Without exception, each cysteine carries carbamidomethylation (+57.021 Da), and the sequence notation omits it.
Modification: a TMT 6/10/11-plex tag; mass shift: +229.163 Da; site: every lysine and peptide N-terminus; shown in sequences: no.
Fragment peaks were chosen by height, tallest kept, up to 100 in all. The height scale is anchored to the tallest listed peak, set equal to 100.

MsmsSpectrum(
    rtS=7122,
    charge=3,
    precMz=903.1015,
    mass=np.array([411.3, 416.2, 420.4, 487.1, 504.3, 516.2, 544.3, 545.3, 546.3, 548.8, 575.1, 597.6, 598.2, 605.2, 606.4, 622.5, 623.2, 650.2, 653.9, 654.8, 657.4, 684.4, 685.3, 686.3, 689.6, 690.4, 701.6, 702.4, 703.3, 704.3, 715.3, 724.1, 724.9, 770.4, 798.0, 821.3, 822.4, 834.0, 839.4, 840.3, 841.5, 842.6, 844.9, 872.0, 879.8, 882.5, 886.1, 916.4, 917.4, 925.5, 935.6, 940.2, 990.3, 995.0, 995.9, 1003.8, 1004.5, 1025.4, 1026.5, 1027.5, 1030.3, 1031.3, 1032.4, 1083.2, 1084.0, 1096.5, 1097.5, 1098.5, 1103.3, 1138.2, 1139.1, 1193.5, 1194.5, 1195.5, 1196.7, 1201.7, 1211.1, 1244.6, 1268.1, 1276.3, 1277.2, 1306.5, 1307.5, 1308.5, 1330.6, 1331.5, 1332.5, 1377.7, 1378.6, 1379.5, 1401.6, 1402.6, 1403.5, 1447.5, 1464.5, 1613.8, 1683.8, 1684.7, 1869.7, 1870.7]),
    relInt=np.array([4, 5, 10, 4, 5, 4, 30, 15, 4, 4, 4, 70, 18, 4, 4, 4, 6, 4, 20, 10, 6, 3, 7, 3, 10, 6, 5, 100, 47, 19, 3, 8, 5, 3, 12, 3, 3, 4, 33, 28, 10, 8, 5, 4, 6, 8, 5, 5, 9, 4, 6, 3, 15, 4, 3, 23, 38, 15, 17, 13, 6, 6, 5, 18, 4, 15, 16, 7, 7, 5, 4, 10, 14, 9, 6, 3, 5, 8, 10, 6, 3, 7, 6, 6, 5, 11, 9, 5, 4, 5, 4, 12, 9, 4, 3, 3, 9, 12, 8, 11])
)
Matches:
* SVQPCDNYIASFAWHPTSQNR: 0.99
Formula: C116[13C]4H176N33[15N]O36S
Calculated mass: 2706.2812 Da
Mass error: +0.6 ppm
Bonds covered: 14 of 20
Protein: GATOR2 complex protein MIOS (MIOS, Q9NXC5)
Location: 317-337
Precursor neutral mass: 2706.283 Da
Fragment assignments: [(416.2, "b2"), (420.4, "y7++"), (504.3, "y4"), (544.3, "b3"), (548.8, "y9++"), (598.2, "y15+++"), (605.2, "y5"), (622.5, "y10++"), (653.9, "b9++"), (684.4, "y6-H2O"), (685.3, "y6-NH3"), (686.3, "y6-NH3 isotope"), (689.6, "b10++"), (702.4, "y6"), (703.3, "y6 isotope"), (724.1, "b11-H2O++"), (821.3, "y7-H2O"), (839.4, "y7"), (916.4, "b6"), (1003.8, "b15++"), (1025.4, "y8"), (1030.3, "b7"), (1096.5, "y9"), (1193.5, "b8"), (1306.5, "b9"), (1307.5, "b9 isotope"), (1330.6, "y11"), (1377.7, "b10"), (1378.6, "b10 isotope"), (1401.6, "y12")]

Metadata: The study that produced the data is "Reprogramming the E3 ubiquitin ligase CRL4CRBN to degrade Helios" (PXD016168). Sample origin: Homo sapiens. Conditions of this sample: run type: fraction series; strain: Jurkat; material: cells; health: T-cell acute lymphoblastic leukemia cell line; time: 4 hours; tmt channels: vehicle (DMSO) x3, ALV1 1 µM, ALV2 1 µM; fraction: 5. Proteins were subjected to digestion with trypsin. These are CID spectra acquired on Orbitrap Fusion Lumos. Expect fragment mass errors of up to 0.5 m/z.